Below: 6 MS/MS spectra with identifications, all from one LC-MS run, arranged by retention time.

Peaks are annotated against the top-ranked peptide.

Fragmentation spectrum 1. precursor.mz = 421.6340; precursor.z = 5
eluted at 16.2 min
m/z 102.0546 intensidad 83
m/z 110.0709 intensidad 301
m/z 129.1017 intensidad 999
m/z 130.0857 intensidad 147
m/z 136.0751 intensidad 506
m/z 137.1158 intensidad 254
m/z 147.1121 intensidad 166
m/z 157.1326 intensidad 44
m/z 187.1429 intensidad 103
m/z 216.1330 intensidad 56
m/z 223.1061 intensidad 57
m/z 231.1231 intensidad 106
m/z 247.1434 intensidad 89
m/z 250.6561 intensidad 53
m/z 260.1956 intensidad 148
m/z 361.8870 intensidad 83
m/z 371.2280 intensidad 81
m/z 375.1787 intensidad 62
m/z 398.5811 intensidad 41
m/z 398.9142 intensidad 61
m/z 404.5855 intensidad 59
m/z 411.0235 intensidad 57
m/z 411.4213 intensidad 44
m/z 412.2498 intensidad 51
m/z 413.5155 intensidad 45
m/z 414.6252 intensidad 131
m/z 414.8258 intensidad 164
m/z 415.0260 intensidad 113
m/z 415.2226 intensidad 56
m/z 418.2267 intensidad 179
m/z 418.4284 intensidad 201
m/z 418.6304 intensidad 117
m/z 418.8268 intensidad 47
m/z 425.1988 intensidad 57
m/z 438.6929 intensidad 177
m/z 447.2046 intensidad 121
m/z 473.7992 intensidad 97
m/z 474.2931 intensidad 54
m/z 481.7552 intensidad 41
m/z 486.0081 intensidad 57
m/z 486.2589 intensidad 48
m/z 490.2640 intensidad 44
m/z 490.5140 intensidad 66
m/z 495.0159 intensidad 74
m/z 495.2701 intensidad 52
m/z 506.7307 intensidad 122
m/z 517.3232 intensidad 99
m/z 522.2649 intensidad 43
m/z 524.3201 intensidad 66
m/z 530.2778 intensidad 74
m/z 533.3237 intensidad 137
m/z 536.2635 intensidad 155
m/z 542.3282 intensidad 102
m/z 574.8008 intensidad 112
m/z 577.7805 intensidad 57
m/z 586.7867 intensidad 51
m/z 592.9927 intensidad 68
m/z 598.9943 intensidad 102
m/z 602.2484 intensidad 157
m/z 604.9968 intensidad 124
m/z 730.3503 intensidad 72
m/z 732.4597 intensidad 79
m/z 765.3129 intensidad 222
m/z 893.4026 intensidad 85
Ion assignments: 147.11: y1+ +K, 260.20: y2+ +L, 732.46: y6+, 473.80: y8++ +TL, 542.33: y9++ +H, 361.89: y9+++, 404.59: y10+++ +K, 605.00: y16+++, 893.40: b8+, 447.20: b8++, 129.10: y1-H2O+, 130.09: y1-NH3+, 371.23: y3-H2O+, 250.66: y4-NH3++, 533.32: y9-H2O++, 438.69: b8-NH3++, 418.23: precursor-NH3^5, 102.05: immonium E, 110.07: immonium H, 136.08: immonium Y, 418.43: precursor-NH3^5 isotope, 418.63: precursor-NH3^5 2nd isotope, 418.83: precursor-NH3^5 3rd isotope
Top hit: KYSGREGDKHTLSKKELK
Match confidence: very likely
Runners-up: none
Formula: C91H154N28O29
Calculated monoisotopic mass: 2103.1437 Da
Error: -4.8 ppm
Bonds covered: 7 of 17

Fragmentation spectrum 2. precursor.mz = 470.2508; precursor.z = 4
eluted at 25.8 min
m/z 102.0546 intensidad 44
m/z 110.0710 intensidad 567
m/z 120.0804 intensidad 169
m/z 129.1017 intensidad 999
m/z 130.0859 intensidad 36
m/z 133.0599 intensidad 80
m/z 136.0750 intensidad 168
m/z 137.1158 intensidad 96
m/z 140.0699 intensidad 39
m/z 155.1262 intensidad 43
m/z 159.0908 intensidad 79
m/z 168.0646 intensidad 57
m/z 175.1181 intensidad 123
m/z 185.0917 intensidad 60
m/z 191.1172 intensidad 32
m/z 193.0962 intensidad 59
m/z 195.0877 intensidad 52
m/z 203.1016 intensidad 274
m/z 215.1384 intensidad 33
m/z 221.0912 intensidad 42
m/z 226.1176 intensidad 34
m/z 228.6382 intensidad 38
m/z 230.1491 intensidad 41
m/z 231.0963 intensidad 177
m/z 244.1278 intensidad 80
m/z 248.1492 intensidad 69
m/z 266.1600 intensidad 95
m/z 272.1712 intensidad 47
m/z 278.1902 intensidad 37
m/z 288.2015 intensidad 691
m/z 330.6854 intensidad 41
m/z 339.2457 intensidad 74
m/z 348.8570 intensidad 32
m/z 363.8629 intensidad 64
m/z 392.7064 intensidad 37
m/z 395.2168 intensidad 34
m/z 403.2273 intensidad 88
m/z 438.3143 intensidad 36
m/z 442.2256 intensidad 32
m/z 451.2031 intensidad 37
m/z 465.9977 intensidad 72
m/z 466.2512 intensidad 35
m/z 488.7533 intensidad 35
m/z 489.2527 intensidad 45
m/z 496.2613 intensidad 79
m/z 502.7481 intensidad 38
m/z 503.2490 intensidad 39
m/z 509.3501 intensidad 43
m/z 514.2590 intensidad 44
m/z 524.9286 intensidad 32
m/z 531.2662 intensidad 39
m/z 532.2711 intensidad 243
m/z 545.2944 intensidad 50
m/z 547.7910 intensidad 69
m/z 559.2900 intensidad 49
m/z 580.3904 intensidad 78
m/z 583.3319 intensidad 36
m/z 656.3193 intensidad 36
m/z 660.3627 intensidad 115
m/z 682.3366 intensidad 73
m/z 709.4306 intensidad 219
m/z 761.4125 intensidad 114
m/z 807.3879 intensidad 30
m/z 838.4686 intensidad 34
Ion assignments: 175.12: y1+ +R, 288.20: y2+ +L, 403.23: y3+ +D, 532.27: y4+ +E, 660.36: y5+ +K, 330.69: y5++, 761.41: y6+ +T, 547.79: y9++ +GYL, 489.25: y13+++, 266.16: b2+ +HK, 392.71: b7++, 502.75: b9++ +GY, 559.29: b10++ +L, 514.26: y4-H2O+, 248.15: b2-H2O+, 395.22: b3-H2O+, 466.25: b4-H2O+, 466.00: precursor-NH3++++, 193.10: internal GY-CO, 215.14: internal LT, 221.09: internal GY, 230.15: internal TK, 244.13: internal DK, 102.05: immonium E, 110.07: immonium H, 120.08: immonium F, 136.08: immonium Y, 503.25: b9++ isotope
Top hit: HKFAGDKGYLTKEDLR
Match confidence: near certain
Runners-up: none
Formula: C84H132N24O25
Calculated monoisotopic mass: 1876.9795 Da
Error: -2.9 ppm
Bonds covered: 10 of 15

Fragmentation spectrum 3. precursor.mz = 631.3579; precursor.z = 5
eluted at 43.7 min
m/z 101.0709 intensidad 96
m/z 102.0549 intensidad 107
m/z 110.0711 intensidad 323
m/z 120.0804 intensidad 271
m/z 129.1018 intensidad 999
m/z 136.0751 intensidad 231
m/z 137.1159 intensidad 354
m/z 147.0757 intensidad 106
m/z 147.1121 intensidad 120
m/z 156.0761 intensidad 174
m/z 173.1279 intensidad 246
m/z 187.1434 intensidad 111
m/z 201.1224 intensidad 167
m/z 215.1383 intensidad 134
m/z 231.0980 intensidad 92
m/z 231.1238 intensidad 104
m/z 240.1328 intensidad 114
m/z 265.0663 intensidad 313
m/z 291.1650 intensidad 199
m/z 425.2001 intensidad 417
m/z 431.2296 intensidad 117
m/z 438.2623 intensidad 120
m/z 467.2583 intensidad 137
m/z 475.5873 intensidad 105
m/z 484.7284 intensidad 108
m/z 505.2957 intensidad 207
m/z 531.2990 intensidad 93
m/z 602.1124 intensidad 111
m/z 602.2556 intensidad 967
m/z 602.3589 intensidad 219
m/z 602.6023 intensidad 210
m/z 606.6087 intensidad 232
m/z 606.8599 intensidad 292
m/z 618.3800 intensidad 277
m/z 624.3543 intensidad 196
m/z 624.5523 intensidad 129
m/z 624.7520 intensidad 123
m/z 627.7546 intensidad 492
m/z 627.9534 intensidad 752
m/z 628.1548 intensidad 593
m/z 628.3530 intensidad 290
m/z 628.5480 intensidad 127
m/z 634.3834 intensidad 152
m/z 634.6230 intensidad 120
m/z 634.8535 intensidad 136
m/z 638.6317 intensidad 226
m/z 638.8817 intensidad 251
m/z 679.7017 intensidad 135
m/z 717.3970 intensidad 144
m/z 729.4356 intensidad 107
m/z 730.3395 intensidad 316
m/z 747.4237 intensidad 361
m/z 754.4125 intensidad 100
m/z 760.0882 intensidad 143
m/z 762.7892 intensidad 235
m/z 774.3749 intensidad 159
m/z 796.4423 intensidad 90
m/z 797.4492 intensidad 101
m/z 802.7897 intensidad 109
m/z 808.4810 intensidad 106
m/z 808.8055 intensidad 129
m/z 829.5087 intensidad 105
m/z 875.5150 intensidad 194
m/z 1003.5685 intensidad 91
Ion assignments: 147.11: y1+ +K, 291.17: y3+ +GS, 505.30: y5+ +TI, 618.38: y6+ +L, 747.42: y7+ +E, 875.52: y8+ +K, 438.26: y8++, 1003.57: y9+ +Q, 762.79: y20+++, 808.48: y21+++ +H, 602.26: b6+, 730.34: b7+ +K, 484.73: b9++ +HT, 475.59: b13+++, 679.70: b18+++, 717.40: b19+++ +I, 760.09: b20+++ +Q, 802.79: b21+++ +K, 129.10: y1-H2O+, 606.86: y11-NH3++, 425.20: b8-H2O++, 627.75: precursor-H2O^5, 627.95: precursor-NH3^5, 173.13: internal LS-CO, 187.14: internal TL-CO, 201.12: internal LS, 215.14: internal TL, 101.07: immonium Q, 102.05: immonium E, 110.07: immonium H, 628.15: precursor-NH3^5 isotope, 628.35: precursor-NH3^5 2nd isotope, 628.55: precursor-NH3^5 3rd isotope
Top hit: SGREGDKHTLSKKELKELIQKELTIGSK
Match confidence: very likely
Runners-up: none
Formula: C136H238N40O45
Calculated monoisotopic mass: 3151.7565 Da
Error: -1.1 ppm
Bonds covered: 13 of 27

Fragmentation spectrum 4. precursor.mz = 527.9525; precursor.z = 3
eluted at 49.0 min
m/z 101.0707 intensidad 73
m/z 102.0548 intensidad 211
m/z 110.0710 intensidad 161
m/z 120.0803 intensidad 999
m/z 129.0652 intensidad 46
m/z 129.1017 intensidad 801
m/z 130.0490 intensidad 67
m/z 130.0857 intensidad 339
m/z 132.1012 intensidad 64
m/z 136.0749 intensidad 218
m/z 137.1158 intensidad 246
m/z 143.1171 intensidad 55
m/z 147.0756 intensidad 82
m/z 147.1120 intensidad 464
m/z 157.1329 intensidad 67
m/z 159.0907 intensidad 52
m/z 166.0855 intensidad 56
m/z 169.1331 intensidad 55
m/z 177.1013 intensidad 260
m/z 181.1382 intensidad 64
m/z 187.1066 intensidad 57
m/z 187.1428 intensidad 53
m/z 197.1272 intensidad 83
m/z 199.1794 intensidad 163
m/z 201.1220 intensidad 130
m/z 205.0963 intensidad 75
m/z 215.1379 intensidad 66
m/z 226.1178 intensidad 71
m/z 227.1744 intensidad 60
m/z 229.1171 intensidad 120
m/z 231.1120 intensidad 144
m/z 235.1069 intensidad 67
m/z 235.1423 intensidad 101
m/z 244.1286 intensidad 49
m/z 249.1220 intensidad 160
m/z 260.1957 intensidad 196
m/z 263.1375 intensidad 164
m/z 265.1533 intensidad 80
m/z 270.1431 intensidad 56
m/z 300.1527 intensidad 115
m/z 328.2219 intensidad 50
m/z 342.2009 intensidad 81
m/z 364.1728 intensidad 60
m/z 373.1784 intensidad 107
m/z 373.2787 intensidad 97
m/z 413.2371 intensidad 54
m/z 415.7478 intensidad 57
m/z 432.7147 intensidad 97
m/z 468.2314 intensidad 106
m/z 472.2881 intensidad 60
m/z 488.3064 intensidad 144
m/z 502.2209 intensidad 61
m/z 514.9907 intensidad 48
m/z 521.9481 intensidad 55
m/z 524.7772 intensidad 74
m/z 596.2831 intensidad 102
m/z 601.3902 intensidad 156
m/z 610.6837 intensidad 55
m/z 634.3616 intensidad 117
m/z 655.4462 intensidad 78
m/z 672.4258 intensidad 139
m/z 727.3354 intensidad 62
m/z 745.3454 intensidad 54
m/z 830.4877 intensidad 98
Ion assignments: 147.11: y1+ +K, 260.20: y2+ +I, 373.28: y3+ +I, 187.14: y3++, 488.31: y4+ +D, 601.39: y5+ +I, 672.43: y6+ +A, 129.10: y1-H2O+, 130.09: y1-NH3+, 745.35: b6-H2O+, 373.18: b6-H2O++, 596.28: b10-H2O++, 102.05: a1+, 249.12: a2+, 521.95: precursor-H2O+++, 300.15: internal AID, 342.20: internal IDI, 413.24: internal AIDI, 120.08: immonium F
Top hit: EFKDKDFAIDIIK
Match confidence: near certain
Runners-up: none
Formula: C74H116N16O22
Calculated monoisotopic mass: 1580.8450 Da
Error: -5.9 ppm
Bonds covered: 6 of 12

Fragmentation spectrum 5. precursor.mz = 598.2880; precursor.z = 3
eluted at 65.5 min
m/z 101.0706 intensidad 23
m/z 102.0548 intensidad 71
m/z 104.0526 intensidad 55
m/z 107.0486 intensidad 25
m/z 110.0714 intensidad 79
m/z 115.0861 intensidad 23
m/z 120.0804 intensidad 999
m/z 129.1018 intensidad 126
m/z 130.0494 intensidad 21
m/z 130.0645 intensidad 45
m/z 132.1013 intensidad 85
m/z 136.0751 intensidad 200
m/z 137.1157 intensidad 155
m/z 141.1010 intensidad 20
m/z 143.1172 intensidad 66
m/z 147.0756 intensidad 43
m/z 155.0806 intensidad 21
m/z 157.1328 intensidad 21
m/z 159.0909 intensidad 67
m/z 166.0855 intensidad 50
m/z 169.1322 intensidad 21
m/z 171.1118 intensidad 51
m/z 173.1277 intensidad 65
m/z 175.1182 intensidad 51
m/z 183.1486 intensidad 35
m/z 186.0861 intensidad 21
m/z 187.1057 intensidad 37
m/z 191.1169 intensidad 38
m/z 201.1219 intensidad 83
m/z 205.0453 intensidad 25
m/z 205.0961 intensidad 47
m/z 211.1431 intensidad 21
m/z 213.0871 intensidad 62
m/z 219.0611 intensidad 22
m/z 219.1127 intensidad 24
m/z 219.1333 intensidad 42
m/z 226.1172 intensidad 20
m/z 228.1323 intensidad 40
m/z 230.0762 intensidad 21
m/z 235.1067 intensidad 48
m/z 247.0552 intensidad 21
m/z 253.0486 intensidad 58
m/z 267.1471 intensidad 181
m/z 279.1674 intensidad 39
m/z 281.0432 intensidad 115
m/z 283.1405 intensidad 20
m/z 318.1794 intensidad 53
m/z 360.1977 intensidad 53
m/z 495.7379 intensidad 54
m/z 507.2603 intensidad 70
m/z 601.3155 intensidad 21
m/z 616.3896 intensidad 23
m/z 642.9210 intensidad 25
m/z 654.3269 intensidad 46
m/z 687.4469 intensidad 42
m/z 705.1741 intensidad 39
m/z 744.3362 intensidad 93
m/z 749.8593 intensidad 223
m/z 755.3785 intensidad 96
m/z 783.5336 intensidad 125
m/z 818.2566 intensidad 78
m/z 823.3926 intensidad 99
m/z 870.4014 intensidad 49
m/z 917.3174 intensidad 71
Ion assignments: 175.12: y1+ +R, 360.20: y3+ +GQ, 507.26: y4+ +F, 654.33: y5+ +F, 755.38: y6+ +T, 870.40: y7+ +D, 749.86: y13++, 823.39: y14++ +F, 267.15: a2+, 186.09: internal GQ, 205.10: internal FG, 101.07: immonium Q, 120.08: immonium F
Top hit: FFGGRNPFDTFFGQR
Match confidence: near certain
Runners-up: none
Formula: C85H113N23O21
Calculated monoisotopic mass: 1791.8481 Da
Error: -3.3 ppm
Bonds covered: 8 of 14

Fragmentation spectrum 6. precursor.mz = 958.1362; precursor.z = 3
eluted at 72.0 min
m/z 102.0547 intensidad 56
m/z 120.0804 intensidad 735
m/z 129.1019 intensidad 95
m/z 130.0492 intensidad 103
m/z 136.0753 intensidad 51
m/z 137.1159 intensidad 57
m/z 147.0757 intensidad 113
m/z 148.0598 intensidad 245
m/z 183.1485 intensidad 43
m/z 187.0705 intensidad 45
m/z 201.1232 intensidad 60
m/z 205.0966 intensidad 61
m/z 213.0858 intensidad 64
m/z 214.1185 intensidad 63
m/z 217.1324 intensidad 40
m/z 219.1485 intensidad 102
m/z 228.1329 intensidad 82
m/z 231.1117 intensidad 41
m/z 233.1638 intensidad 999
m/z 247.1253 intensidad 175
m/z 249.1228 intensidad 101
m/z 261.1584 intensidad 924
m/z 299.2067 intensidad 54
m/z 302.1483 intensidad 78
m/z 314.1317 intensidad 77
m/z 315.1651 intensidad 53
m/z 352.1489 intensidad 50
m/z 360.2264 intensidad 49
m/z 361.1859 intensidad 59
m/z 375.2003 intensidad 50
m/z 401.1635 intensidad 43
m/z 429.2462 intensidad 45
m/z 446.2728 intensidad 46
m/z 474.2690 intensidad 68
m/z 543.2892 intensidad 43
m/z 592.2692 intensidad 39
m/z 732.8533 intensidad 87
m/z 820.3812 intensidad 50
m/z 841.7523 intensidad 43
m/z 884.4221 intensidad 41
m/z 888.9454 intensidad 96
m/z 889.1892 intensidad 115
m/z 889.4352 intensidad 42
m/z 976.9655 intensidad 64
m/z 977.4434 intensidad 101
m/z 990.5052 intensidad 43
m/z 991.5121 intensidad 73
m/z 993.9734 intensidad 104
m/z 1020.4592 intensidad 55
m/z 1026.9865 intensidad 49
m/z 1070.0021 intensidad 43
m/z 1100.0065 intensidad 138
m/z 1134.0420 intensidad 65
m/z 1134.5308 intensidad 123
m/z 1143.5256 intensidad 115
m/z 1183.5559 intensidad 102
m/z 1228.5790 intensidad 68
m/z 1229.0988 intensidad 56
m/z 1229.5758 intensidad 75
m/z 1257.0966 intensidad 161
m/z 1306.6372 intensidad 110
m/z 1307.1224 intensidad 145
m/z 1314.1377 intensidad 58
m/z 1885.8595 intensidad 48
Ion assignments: 148.06: y1+ +E, 247.13: y2+ +V, 993.97: y17++, 1100.01: y19++ +PD, 1143.53: y20++ +S, 1228.58: y22++ +GL, 1257.10: y23++ +G, 261.16: b2+ +IF, 360.23: b3+ +V, 474.27: b5+ +GG, 130.05: y1-H2O+, 1134.53: y20-H2O++, 233.16: a2+, 446.27: a5+, 187.07: internal GE, 201.12: internal LS, 205.10: internal FG, 213.09: internal PD, 214.12: internal VGG, 228.13: internal GGL, 314.13: internal PDT, 315.17: internal GGLS, 361.19: internal FVGG, 401.16: internal SPDT, 102.05: immonium E, 120.08: immonium F, 136.08: immonium Y
Top hit: IFVGGLSPDTPEEKIREYFGGFGEVE
Match confidence: very likely
Runners-up: none
Formula: C132H194N30O42
Calculated monoisotopic mass: 2871.3967 Da
Error: -3.5 ppm
Bonds covered: 9 of 25

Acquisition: Source species: Homo sapiens. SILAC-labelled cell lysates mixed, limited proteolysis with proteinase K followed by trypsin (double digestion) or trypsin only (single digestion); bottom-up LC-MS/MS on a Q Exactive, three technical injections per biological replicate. Experimental condition: material: cell lysate; method: SILAC, Q Exactive; silac pair: MCF-10A vs MCF-7. The method of fragmentation was HCD.